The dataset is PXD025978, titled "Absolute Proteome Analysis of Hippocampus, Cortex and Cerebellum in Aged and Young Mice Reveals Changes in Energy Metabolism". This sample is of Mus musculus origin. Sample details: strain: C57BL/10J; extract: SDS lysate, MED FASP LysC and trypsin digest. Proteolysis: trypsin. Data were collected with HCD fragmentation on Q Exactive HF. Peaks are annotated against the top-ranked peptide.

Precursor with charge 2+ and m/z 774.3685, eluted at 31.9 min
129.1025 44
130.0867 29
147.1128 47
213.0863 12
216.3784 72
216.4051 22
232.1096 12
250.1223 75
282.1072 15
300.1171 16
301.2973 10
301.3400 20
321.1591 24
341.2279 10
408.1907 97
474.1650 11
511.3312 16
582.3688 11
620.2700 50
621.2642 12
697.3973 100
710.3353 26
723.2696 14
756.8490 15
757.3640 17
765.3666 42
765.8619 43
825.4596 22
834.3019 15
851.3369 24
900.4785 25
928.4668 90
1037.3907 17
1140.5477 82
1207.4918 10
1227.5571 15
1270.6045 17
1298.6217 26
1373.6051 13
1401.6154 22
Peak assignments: y1-H2O+ = 129.1025, y1-NH3+ = 130.0867, y1+ = 147.1128, internal PD = 213.0863, y2-H2O+ = 232.1096, y2+ = 250.1223, internal PDS-H2O = 282.1072, internal PDS = 300.1171, y3+ = 321.1591, b3+ = 341.2279, y4+ = 408.1907, internal PDSAC = 474.1650, b5+ = 511.3312, b6+ = 582.3688, y6+ = 620.2700, b7+ = 697.3973, y7+ = 723.2696, precursor-H2O++ = 765.3666, precursor-NH3++ = 765.8619, b8+ = 825.4596, y8-NH3+ = 834.3019, y8+ = 851.3369, b9+ = 928.4668, y10+ = 1037.3907, b11+ = 1140.5477, y12+ = 1207.4918, b12+ = 1227.5571, b13+ = 1298.6217, b14+ = 1401.6154
Candidate peptides:
- LARAVADQCPDSACK (prob. 99%)
Modified residues: none
Formula: C62H106N20O22S2
Error: -0.5 ppm
Matched intensity: 80%
Cleavages seen: 10 of 14
Taxon: Mus musculus
Precursor neutral mass: 1546.722 Da